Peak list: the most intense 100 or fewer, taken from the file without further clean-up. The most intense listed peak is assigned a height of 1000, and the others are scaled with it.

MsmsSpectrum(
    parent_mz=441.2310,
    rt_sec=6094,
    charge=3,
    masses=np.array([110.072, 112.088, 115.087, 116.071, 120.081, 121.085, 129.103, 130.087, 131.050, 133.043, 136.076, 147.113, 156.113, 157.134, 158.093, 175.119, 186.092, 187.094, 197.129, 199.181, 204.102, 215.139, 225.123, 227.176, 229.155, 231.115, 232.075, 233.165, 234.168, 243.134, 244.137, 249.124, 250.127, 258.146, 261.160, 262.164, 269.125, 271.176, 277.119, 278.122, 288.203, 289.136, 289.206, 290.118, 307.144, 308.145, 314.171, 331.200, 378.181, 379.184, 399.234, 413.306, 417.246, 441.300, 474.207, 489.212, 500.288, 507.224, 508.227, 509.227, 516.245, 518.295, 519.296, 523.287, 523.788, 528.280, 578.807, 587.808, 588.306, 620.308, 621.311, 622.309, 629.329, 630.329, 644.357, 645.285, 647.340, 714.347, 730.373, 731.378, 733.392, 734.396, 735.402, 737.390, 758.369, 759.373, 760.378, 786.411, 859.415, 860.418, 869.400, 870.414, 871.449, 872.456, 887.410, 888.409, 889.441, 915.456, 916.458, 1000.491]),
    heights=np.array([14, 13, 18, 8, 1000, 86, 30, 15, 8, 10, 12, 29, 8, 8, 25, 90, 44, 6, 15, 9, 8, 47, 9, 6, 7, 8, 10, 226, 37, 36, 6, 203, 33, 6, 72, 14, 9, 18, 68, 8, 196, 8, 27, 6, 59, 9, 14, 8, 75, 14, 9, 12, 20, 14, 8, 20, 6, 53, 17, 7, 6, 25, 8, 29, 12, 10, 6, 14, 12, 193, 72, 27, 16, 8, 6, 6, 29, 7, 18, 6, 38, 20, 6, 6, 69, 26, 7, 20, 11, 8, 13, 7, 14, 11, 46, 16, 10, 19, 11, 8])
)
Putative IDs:
* FELERETELR	very strong
Mods: none
Calculated monoisotopic mass: 1320.6674 Da
Backbone bonds with an ion: 7 of 9
Protein: Polyribonucleotide 5'-hydroxyl-kinase Clp1 (CLP1, Q92989)
Location: 15-24
Assigned peaks: 175.119 is y1 +R | 288.203 is y2 +L | 417.246 is y3 +E | 518.295 is y4 +T | 647.340 is y5 +E | 523.287 is y8²⁺ +LER | 587.808 is y9²⁺ +E | 277.119 is b2 +FE | 158.093 is y1-NH3 | 271.176 is y2-NH3 | 399.234 is y3-H2O | 500.288 is y4-H2O | 629.329 is y5-H2O | 786.411 is y6-NH3 | 915.456 is y7-NH3 | 578.807 is y9-H2O²⁺ | 249.124 is a2 | 215.139 is int(EL-CO) | 225.123 is int(EL-H2O) | 243.134 is int(EL) | 516.245 is int(ERET) | 528.280 is int(ELER) | 112.088 is imm R-NH3 | 120.081 is imm F | 121.085 is imm F iso1 | 244.137 is int(EL) iso1 | 250.127 is a2 iso1 | 278.122 is b2 iso1 | 289.206 is y2 iso1 | 519.296 is y4 iso1 | 523.788 is y8²⁺ iso1 | 588.306 is y9²⁺ iso1 | 630.329 is y5-H2O iso1 | 916.458 is y7-NH3 iso1

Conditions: Source species: Homo sapiens. The peptides result from digestion with trypsin. The technique used to fragment the peptides was HCD.